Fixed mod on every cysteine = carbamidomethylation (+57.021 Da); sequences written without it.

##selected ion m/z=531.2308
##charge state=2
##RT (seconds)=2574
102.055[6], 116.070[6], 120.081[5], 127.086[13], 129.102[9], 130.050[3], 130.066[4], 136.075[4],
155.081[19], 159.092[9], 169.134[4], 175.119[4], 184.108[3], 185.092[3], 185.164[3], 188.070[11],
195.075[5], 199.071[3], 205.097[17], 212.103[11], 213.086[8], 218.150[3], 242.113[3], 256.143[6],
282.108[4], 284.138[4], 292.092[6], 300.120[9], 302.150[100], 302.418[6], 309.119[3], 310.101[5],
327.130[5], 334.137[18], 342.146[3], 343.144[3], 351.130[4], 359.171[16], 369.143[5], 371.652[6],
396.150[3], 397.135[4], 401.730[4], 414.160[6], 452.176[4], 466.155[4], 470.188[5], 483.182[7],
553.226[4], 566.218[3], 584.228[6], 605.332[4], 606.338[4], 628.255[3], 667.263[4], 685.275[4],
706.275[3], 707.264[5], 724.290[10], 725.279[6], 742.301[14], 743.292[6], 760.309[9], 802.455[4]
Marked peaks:
205.097	y1
302.150	y2
359.171	y3
212.103	b2
327.130	b3
414.160	b4
760.309	b8
284.138	y2-H2O
195.075	b2-NH3
309.119	b3-H2O
310.101	b3-NH3
396.150	b4-H2O
397.135	b4-NH3
483.182	b5-H2O
584.228	b6-H2O
685.275	b7-H2O
742.301	b8-H2O
184.108	a2
127.086	internal-GP-CO
155.081	internal-GP
185.092	internal-PD-CO
213.086	internal-PD
282.108	internal-PDS-H2O
300.120	internal-PDS
159.092	imm W
Assignment: NPDSSTTGPW
Confidence: 0.99
Modifications: none | Error: +0.8 ppm | Share of listed intensity explained: 59% | Measured neutral mass: 1060.447 Da

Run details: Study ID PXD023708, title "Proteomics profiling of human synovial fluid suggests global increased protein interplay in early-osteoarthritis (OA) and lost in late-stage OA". organism=Homo sapiens. Proteolysis: trypsin. Fragmentation by HCD; spectra measured on Q Exactive HF-X.